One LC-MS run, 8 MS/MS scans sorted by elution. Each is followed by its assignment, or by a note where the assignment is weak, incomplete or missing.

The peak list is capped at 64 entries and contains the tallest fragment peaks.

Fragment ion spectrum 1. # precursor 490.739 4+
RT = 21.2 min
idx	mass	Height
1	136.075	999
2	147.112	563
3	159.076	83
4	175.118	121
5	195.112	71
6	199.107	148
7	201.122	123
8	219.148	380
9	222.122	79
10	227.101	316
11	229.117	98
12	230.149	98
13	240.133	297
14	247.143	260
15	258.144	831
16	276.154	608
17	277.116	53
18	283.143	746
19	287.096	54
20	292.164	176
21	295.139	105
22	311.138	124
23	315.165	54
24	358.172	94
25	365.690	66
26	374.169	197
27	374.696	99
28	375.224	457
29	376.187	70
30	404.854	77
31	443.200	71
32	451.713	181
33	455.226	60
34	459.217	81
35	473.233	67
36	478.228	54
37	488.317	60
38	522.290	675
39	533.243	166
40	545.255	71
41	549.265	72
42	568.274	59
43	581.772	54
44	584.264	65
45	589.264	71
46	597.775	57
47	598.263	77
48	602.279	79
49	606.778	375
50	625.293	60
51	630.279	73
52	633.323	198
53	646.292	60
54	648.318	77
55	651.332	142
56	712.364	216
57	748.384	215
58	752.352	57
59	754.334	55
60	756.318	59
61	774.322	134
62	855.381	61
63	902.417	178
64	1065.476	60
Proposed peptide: FYKEE[Carbamidomethyl]TKNDPEFVEK
P(correct): 30%
Competing matches: FYKE[Carbamidomethyl]ETKNDPEFVEK (20%); [Carbamidomethyl]-FYKEETKNDPEFVEK (15%); FYK[Carbamidomethyl]EETKNDPEFVEK (5%); another sequence or form (30%)
The site of the modification is ambiguous.
Assignments (best match): 136.075 immonium Y | 147.112 y1 | 199.107 internal-PE-CO | 201.122 internal-VE-CO | 219.148 internal-FV-CO | 227.101 internal-PE | 229.117 internal-VE | 230.149 internal-TK | 247.143 internal-FV | 258.144 y2-H2O | 276.154 y2 | 277.116 internal-EF | 283.143 a2 | 292.164 internal-YK | 311.138 b2 | 358.172 internal-KND | 365.690 y6-H2O^2 | 374.169 internal-PEF | 374.696 y6^2 | 375.224 y3 | 376.187 internal-EFV | 404.854 b9^3 | 455.226 internal-KNDP | 459.217 internal-TKND | 522.290 y4 | 545.255 internal-KEE[Carbamidomethyl]T | 549.265 b8^2 | 568.274 b4 | 597.775 b9-H2O^2 | 598.263 b9-NH3^2 | 602.279 internal-PEFVE | 606.778 b9^2 | 633.323 y5-H2O | 646.292 b10-H2O^2 | 651.332 y5 | 748.384 y6 | 752.352 y12-H2O^2 | 754.334 b5 | 855.381 b6

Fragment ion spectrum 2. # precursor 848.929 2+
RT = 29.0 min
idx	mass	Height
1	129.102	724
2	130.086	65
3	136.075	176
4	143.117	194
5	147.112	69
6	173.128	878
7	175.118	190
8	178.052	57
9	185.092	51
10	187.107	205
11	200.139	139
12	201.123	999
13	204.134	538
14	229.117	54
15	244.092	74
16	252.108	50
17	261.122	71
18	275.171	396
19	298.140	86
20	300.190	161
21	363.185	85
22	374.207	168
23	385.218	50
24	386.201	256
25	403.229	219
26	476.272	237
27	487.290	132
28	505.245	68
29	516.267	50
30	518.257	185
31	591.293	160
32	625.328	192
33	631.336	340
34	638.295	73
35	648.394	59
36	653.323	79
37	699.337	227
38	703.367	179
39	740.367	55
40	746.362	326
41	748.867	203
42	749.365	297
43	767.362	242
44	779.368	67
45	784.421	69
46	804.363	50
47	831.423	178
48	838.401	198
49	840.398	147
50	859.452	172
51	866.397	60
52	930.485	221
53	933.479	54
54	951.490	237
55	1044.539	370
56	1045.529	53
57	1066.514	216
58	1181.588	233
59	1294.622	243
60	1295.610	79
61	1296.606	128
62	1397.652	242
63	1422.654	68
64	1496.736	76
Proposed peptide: none found

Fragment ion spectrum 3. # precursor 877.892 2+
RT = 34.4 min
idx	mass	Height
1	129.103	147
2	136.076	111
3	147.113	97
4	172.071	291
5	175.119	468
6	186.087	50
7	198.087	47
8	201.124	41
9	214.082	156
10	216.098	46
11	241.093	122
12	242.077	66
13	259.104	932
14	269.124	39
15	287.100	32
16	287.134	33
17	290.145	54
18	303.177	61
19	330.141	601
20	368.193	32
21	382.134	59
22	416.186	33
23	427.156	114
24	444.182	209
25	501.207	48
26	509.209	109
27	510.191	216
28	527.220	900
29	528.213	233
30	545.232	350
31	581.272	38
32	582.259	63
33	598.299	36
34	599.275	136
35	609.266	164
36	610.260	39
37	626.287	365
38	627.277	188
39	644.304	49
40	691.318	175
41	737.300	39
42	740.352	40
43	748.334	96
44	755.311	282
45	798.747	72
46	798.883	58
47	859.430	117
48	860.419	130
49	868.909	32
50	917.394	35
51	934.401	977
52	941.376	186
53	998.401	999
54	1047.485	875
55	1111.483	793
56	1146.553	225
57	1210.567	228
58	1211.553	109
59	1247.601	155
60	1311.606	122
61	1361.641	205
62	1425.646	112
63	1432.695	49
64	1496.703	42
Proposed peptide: [Carbamidomethyl]-SNANTVIGGEGGGFM[Oxidation]DR
P(correct): 70%
Competing matches: another sequence or form (30%)
Assignments: 172.071 internal-GGG | 175.119 y1 | 186.087 internal-NA | 198.087 internal-NT-H2O | 201.124 internal-TV | 216.098 internal-NT | 241.093 b2-H2O | 242.077 b2-NH3 | 259.104 b2 | 269.124 internal-ANT-H2O | 287.134 internal-ANT | 290.145 y2 | 330.141 b3 | 416.186 a4 | 427.156 b4-NH3 | 444.182 b4 | 527.220 b5-H2O | 528.213 b5-NH3 | 545.232 b5 | 626.287 b6-H2O | 627.277 b6-NH3 | 644.304 b6 | 691.318 y7-CH4SO | 737.300 y7-H2O | 740.352 b7-NH3 | 755.311 y7 | 934.401 y10-CH4SO | 941.376 y9 | 998.401 y10 | 1047.485 y11-CH4SO | 1111.483 y11 | 1146.553 y12-CH4SO | 1210.567 y12 | 1247.601 y13-CH4SO | 1311.606 y13 | 1361.641 y14-CH4SO | 1425.646 y14

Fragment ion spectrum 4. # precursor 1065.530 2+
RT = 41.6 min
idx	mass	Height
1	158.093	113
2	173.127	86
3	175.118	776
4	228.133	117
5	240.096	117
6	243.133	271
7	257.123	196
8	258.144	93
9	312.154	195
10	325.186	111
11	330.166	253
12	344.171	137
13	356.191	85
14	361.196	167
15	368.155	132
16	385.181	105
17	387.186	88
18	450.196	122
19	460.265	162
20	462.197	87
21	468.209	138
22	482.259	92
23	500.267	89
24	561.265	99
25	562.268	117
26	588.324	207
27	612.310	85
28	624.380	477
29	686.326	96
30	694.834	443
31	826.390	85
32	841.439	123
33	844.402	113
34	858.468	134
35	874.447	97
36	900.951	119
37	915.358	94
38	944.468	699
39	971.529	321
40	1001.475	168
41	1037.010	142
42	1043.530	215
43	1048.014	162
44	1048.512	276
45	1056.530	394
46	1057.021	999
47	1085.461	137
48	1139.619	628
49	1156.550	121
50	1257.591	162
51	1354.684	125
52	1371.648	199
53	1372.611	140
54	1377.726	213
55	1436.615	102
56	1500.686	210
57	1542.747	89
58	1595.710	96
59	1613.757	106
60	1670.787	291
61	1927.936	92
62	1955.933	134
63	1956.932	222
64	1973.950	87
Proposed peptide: LESIGLENTE[Carbamidomethyl]ENRQVWR
P(correct): 35%
Competing matches: LESIGLENTEE[Carbamidomethyl]NRQVWR (35%); another sequence or form (30%)
The site of the modification is ambiguous.
Assignments (best match): 158.093 y1-NH3 | 175.118 y1 | 228.133 internal-QV | 243.133 b2 | 258.144 internal-SIG | 312.154 b3-H2O | 330.166 b3 | 344.171 y2-NH3 | 361.196 y2 | 387.186 internal-ESIG | 460.265 y3 | 482.259 b5-H2O | 500.267 b5 | 588.324 y4 | 686.326 y10-NH3^2 | 694.834 y10^2 | 841.439 y6-NH3 | 844.402 y13^2 | 858.468 y6 | 900.951 y14^2 | 944.468 y15^2 | 1056.530 parent-H2O^2 | 1057.021 parent-NH3^2 | 1156.550 y8-NH3 | 1257.591 y9-NH3 | 1371.648 y10-NH3 | 1500.686 y11-NH3 | 1542.747 b13 | 1613.757 y12-NH3 | 1670.787 b14 | 1927.936 a16 | 1955.933 b16 | 1956.932 b16 isotope

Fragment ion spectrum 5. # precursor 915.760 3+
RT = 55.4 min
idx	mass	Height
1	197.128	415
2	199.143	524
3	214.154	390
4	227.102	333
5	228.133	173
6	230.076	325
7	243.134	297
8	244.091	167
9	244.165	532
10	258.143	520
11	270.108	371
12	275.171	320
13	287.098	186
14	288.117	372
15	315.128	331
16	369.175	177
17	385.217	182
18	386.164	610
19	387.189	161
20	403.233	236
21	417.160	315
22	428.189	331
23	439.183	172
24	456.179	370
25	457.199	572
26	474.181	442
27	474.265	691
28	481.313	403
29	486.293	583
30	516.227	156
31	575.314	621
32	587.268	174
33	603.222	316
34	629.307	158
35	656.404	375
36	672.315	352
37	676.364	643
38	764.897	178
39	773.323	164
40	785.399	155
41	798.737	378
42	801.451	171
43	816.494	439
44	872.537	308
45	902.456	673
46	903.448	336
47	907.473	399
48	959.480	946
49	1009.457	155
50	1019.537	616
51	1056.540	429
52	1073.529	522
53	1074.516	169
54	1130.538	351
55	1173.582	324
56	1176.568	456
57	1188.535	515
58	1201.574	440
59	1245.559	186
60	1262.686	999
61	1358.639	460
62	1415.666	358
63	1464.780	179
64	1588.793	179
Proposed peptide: VVSAE[Carbamidomethyl]EIPDGWM[Oxidation]GLDNGPETTAQQK
P(correct): 35%
Competing matches: VVSAEE[Carbamidomethyl]IPDGWM[Oxidation]GLDNGPETTAQQK (35%); another sequence or form (30%)
The site of the modification is ambiguous.
Assignments (best match): 199.143 b2 | 258.143 y2-NH3 | 270.108 internal-PDG | 275.171 y2 | 287.098 internal-DNG | 385.217 y3-H2O | 403.233 y3 | 474.181 internal-SAE[Carbamidomethyl]E | 474.265 y4 | 575.314 y5 | 603.222 internal-PDGWM[Oxidation] | 672.315 b6 | 676.364 y6 | 785.399 b7 | 902.456 y8 | 959.480 y9 | 1073.529 y10 | 1188.535 y11 | 1358.639 y13

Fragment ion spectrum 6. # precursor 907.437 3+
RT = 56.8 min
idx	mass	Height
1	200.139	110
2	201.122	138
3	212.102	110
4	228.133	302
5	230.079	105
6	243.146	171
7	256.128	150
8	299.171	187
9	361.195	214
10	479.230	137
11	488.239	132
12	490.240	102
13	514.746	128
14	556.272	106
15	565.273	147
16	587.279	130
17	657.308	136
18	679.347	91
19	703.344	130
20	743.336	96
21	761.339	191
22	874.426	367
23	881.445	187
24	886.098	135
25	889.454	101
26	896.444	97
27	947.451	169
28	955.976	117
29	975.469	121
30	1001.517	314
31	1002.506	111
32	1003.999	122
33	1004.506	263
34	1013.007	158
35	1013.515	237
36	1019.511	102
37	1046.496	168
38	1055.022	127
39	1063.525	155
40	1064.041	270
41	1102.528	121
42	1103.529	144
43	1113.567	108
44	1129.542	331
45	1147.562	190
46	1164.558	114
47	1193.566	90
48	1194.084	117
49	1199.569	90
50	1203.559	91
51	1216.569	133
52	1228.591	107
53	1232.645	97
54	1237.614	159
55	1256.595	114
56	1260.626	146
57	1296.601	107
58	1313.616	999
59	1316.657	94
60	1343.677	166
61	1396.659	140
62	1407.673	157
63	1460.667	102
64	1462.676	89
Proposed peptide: RLSDDSSLTATLM[Oxidation]PND[Carbamidomethyl]NLNVEWR
P(correct): 70%
Competing matches: another sequence or form (30%)
Assignments: 200.139 internal-NL-CO | 201.122 internal-LS | 212.102 internal-PN | 228.133 internal-NL | 361.195 y2 | 479.230 b9-H2O^2 | 488.239 b9^2 | 490.240 y3 | 514.746 b10-H2O^2 | 565.273 b11-H2O^2 | 587.279 b5 | 657.308 y10^2 | 703.344 y5 | 743.336 b7-H2O | 761.339 b7 | 874.426 b8 | 886.098 parent-CH4SO^3 | 975.469 b9 | 1046.496 b10 | 1102.528 y8 | 1103.529 y8 isotope | 1129.542 b11-H2O | 1147.562 b11 | 1216.569 y9 | 1232.645 a12 | 1260.626 b12 | 1296.601 y10-NH3 | 1313.616 y10 | 1343.677 b13-CH4SO | 1396.659 y11-CH4SO | 1407.673 b13 | 1460.667 y11

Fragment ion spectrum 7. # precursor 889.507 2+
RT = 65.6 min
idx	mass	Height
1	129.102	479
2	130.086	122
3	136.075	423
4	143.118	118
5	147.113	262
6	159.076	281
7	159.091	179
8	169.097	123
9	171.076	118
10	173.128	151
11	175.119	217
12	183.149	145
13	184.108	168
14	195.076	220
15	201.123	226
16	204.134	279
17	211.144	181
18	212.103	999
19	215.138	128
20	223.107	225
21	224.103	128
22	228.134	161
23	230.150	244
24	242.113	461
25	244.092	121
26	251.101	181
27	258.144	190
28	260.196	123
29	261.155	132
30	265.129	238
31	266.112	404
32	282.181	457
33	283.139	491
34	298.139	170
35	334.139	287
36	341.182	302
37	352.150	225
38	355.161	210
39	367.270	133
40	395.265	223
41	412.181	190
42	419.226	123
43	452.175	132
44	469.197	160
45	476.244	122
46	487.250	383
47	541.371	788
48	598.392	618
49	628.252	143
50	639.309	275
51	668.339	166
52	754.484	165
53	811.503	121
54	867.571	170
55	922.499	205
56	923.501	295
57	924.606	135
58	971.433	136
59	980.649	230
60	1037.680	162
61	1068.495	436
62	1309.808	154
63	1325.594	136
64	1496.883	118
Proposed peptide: NPAE[Carbamidomethyl]SEIIINVPLAIK
P(correct): 75%
Competing matches: another sequence or form (25%)
Assignments: 129.102 y1-H2O | 130.086 y1-NH3 | 147.113 y1 | 184.108 a2 | 195.076 b2-NH3 | 212.103 b2 | 260.196 y2 | 265.129 b3-H2O | 266.112 b3-NH3 | 282.181 internal-PLA | 283.139 b3 | 355.161 internal-PAE[Carbamidomethyl] | 395.265 internal-PLAI | 452.175 b4-NH3 | 541.371 y5 | 754.484 y7 | 867.571 y8 | 980.649 y9 | 1309.808 y12

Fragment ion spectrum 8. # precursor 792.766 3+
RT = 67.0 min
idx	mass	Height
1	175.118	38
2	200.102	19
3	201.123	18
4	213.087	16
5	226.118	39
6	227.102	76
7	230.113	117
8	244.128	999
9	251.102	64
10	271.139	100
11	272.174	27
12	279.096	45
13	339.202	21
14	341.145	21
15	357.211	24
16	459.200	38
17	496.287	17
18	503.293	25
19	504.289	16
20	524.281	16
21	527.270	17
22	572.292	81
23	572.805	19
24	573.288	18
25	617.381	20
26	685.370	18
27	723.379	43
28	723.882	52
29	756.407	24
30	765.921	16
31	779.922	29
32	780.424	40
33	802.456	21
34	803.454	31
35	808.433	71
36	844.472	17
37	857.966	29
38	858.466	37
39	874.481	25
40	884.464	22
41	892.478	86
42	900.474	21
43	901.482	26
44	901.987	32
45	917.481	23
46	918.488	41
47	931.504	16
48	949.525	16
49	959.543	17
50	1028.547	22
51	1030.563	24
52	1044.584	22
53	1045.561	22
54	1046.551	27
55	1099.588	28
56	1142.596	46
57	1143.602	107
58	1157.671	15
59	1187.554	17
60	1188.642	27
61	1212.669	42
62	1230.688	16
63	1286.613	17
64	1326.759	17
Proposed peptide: AAQMGILALMVH[Carbamidomethyl]EQLGVSLLPQ
P(correct): 25%
Competing matches: AAQMGILALMVHE[Carbamidomethyl]QLGVSLLPQ (10%); another sequence or form (65%)
The site of the modification is ambiguous.
Assignments (best match): 200.102 internal-AQ | 201.123 internal-SL | 226.118 y2-H2O | 227.102 y2-NH3 | 244.128 y2 | 271.139 b3 | 339.202 y3-H2O | 357.211 y3 | 459.200 b5 | 572.292 b6 | 685.370 b7 | 756.407 b8 | 901.482 b17-H2O^2 | 901.987 b17-H2O^2 isotope | 959.543 y17^2 | 1044.584 y19-H2O^2 | 1099.588 b11 | 1188.642 parent^2

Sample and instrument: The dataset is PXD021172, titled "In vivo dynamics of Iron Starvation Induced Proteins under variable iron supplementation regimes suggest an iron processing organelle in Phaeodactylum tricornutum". Sample: Phaeodactylum tricornutum. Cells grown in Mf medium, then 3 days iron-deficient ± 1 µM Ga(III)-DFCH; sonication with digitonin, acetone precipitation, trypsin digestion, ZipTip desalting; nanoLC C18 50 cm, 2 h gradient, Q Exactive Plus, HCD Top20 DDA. Recorded for this sample: material: cells. Protease used: trypsin. MS instrument: Q Exactive Plus.